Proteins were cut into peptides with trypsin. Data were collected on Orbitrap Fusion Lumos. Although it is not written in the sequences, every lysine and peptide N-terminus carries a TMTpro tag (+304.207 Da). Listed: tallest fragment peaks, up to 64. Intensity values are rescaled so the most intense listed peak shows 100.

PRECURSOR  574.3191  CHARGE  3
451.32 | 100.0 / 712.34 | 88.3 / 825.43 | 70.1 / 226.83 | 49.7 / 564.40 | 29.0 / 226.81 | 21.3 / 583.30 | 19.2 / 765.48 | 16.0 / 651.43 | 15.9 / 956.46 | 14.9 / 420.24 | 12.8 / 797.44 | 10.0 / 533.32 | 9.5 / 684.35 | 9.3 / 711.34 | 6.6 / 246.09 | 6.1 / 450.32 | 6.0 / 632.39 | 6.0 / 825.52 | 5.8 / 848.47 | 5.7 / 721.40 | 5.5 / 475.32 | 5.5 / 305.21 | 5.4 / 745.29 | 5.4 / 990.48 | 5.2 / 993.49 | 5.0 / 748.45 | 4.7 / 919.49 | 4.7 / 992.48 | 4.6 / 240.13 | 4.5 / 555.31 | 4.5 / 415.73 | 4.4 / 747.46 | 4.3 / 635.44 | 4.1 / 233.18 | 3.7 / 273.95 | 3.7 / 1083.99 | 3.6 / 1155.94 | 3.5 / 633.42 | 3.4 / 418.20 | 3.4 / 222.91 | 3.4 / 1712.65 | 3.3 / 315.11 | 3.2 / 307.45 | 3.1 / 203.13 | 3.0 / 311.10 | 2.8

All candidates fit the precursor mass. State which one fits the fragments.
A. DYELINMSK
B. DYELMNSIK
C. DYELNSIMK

Option B, DYELMNSIK. Tally of matched b and y ions: 5 for A, 9 for B and 5 for C.

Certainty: 0.99
Interpreted peaks: y1 451.32 | y2 564.40 | y3 651.43 | y4 765.48 | b1 420.24 | b2 583.30 | b3 712.34 | b4 825.43 | b5 956.46 | y3-H2O 633.42 | y4-H2O 747.46 | y4-NH3 748.45 | a2 555.31 | a3 684.35 | a4 797.44 | int(MN) 246.09 | cleaved tag 305.21